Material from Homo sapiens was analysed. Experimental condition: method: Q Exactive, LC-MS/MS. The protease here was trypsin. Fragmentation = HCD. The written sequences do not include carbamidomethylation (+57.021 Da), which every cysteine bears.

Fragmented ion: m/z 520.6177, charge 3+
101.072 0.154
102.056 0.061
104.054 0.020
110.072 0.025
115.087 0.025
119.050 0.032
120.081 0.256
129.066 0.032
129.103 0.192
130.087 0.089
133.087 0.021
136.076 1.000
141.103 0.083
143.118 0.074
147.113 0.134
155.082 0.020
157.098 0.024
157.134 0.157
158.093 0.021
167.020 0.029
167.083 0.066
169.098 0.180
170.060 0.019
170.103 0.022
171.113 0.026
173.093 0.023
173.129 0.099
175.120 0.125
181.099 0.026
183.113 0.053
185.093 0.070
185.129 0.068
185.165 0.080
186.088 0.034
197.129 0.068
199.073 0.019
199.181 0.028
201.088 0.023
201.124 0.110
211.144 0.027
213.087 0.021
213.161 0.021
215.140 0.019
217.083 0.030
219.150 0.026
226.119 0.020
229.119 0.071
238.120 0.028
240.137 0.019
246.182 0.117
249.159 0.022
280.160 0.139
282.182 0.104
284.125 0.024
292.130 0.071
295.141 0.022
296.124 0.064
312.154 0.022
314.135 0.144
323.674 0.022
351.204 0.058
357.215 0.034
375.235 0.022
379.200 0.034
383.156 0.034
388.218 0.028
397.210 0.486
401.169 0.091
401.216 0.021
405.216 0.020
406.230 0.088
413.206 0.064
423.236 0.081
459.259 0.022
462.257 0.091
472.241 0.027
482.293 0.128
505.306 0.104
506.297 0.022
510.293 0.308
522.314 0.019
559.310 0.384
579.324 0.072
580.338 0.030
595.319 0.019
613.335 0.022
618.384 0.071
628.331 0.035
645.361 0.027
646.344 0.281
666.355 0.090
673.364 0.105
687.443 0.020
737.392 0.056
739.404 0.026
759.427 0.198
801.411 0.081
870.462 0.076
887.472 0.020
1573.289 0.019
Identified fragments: 147.113 -> y1 | 246.182 -> y2 | 462.257 -> y4 | 559.310 -> y5 | 280.160 -> y5^2 | 646.344 -> y6 | 323.674 -> y6^2 | 759.427 -> y7 | 169.098 -> b2 | 282.182 -> b3 | 397.210 -> b4 | 510.293 -> b5 | 801.411 -> b7 | 129.103 -> y1-18 | 130.087 -> y1-17 | 357.215 -> y3-18 | 628.331 -> y6-18 | 870.462 -> y8-17 | 379.200 -> b4-18 | 141.103 -> a2 | 157.098 -> int(SP-28) | 157.134 -> int(AL-28) | 167.083 -> int(SP-18) | 173.129 -> int(LS-28) | 183.113 -> int(LS-18) | 185.093 -> int(SP) | 185.129 -> int(AL) | 199.073 -> int(SE-18) | 201.124 -> int(LS) | 217.083 -> int(SE) | 229.119 -> int(LD) | 292.130 -> int(YQ) | 296.124 -> int(PSE-18) | 314.135 -> int(PSE) | 401.169 -> int(SPSE) | 405.216 -> int(LYQ) | 413.206 -> int(PSEV) | 101.072 -> imm. Q | 102.056 -> imm. E | 136.076 -> imm. Y | 170.103 -> b2+i
Rank 1: PALDLYQLSPSEVK [99%]
Modifications: none
Theoretical neutral mass: 1558.8243 Da
Bond coverage: 10 of 13
Protein match: Phosphorylase b kinase regulatory subunit beta (PHKB, Q93100)
Taxon: Homo sapiens
Neutral mass: 1558.831 Da